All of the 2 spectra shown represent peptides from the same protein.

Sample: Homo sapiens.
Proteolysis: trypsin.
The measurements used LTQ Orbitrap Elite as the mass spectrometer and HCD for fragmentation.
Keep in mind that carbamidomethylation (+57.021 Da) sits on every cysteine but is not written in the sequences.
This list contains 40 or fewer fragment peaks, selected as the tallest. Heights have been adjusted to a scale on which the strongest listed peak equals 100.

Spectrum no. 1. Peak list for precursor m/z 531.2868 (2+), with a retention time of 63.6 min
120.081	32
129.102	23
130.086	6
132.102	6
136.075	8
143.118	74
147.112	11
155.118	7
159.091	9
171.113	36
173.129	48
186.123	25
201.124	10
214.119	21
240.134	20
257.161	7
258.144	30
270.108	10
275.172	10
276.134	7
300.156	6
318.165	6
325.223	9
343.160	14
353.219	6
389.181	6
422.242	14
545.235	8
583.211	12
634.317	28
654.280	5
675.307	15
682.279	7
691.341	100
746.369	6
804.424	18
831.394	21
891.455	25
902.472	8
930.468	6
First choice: GLSIGPDFQK [high, 99%]
Ion assignments:
- 120.081: F immonium
- 129.102: y_1-H2O
- 130.086: y_1-NH3
- 143.118: a_2
- 147.112: y_1
- 171.113: b_2
- 173.129: LS-CO internal
- 201.124: LS internal
- 240.134: b_3-H2O
- 257.161: y_2-H2O
- 258.144: b_3
- 270.108: GPD internal
- 275.172: y_2
- 276.134: FQ internal
- 353.219: b_4-H2O
- 422.242: y_3
- 634.317: y_5
- 691.341: y_6
- 804.424: y_7
- 891.455: y_8

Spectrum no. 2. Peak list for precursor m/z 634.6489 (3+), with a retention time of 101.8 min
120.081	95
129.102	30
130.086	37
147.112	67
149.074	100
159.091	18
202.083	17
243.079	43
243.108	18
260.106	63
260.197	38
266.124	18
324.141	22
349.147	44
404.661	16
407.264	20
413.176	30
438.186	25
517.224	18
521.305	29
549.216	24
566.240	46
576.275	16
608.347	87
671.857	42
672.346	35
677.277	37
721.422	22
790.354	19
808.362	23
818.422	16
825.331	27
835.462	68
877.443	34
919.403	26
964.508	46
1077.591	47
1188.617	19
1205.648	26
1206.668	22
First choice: MQNWHQLENLSNFIK [high, 99%]
Ion assignments:
- 120.081: F immonium
- 129.102: y_1-H2O
- 130.086: y_1-NH3
- 147.112: y_1
- 159.091: W immonium
- 202.083: SN internal
- 243.079: b_2-NH3
- 243.108: QN internal
- 260.106: b_2
- 260.197: y_2
- 266.124: HQ internal
- 349.147: b_5++
- 404.661: b_6-NH3++
- 407.264: y_3
- 413.176: b_6++
- 438.186: NWH internal
- 521.305: y_4
- 671.857: y_11++
- 721.422: y_6
- 835.462: y_7
- 964.508: y_8
- 1077.591: y_9
- 1188.617: y_10-NH3
- 1205.648: y_10

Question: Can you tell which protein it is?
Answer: Calponin-2 (CNN2, Q99439).

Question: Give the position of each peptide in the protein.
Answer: GLSIGPDFQK (43-52), MQNWHQLENLSNFIK (79-93).

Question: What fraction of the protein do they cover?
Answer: 25 of 309 residues (8%).